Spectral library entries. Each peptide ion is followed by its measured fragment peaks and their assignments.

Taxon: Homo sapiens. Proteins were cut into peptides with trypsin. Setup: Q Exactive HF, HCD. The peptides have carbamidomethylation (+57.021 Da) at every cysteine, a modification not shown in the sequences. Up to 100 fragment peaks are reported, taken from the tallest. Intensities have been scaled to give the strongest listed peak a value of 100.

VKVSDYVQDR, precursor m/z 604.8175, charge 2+
981.462;35 <y_8>,
964.447;1 <y_8-NH3>,
882.393;30 <y_7>,
795.364;6 <y_6>,
746.444;1,
745.450;2,
720.364;1,
680.336;16 <y_5>,
638.278;1,
625.326;2,
555.282;9 <y_9++>,
552.789;2,
546.771;2 <y_9-NH3++>,
529.304;1 <b_5>,
520.793;2,
517.276;4 <y_4>,
500.247;2 <y_4-NH3>,
490.783;3,
490.284;2,
470.243;1,
441.756;3,
418.206;3 <y_3>,
401.178;2 <y_3-NH3>,
366.130;2 <int SDY>,
343.199;2,
327.239;9 <b_3>,
309.229;3 <b_3-H2O>,
302.138;1,
290.147;1 <y_2>,
273.120;1 <y_2-NH3>,
260.196;3,
256.165;11,
238.155;1,
235.120;4,
229.118;2,
228.171;15 <b_2>,
227.139;1,
215.139;1,
211.143;2 <b_2-NH3>,
210.160;2 <b_2-H2O>,
201.124;3,
186.125;2,
185.128;3,
183.149;5,
175.119;16 <y_1>,
171.112;1,
169.098;1,
167.093;1,
166.061;1,
158.092;1 <y_1-NH3>,
157.133;4,
157.097;1,
155.082;1,
147.113;5,
143.118;2,
141.102;2,
137.058;1,
136.076;4 <imm Y>,
130.086;4,
129.102;100,
127.087;2,
120.081;3,
115.087;1,
110.072;10,
102.056;2,
101.108;2 <imm K>,
101.071;3 <imm Q>,
91.904;1,
86.097;17,
84.081;24 <imm K-NH3>,
84.045;3 <imm Q-NH3>
Confidence: confident

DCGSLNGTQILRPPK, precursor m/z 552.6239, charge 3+
1123.663;23 <y_10>,
1106.636;5 <y_10-NH3>,
1040.583;16,
1023.567;8,
1009.612;33 <y_9>,
991.601;4 <y_9-H2O>,
952.596;18 <y_8>,
924.572;47,
924.405;22,
923.557;11,
859.390;20,
851.547;51 <y_7>,
850.441;11,
834.522;14 <y_7-NH3>,
783.451;8,
774.383;8,
773.361;8,
772.385;17,
763.437;10,
756.455;8,
753.393;4,
751.374;12,
730.471;24,
729.463;11,
723.487;67 <y_6>,
690.900;28 <y_13++>,
682.391;14 <y_13-NH3++>,
673.384;5,
669.403;9,
654.362;25,
637.322;8,
618.874;4 <y_11++>,
617.379;12,
616.378;11,
610.405;75 <y_5>,
580.337;9,
566.843;9,
562.335;26 <y_10++>,
557.303;9,
545.334;11,
530.805;9,
524.243;4,
511.333;4 <int QILR>,
505.312;5 <y_9++>,
499.316;14,
499.233;12,
497.320;43 <y_4>,
462.788;18,
427.270;13,
417.769;10,
409.220;10,
402.108;12 <b_4-H2O>,
383.275;9 <int ILR>,
341.218;71 <y_3>,
323.209;4 <y_3-H2O>,
276.065;27 <b_2>,
272.171;4,
270.192;8,
268.165;13,
259.039;16,
258.109;7,
255.109;5,
253.166;11,
248.070;19 <a_2>,
244.165;20 <y_2>,
242.077;24,
242.011;11,
240.170;19,
240.134;16,
240.098;10,
234.054;9,
230.113;8,
228.135;16,
226.119;8,
224.067;9,
212.103;5,
201.123;11,
199.181;9,
197.128;9,
197.056;5,
195.113;15,
193.097;13,
185.092;8,
185.056;27,
183.113;12,
175.119;25,
173.128;12,
159.077;27,
158.093;5,
147.113;16 <y_1>,
143.118;10,
141.066;13,
136.076;31,
133.061;100,
133.044;11 <imm C(cam)>,
130.087;12 <y_1-NH3>,
129.102;43 <y_1-H2O>,
129.066;9,
120.081;37,
115.051;7
Confidence: confident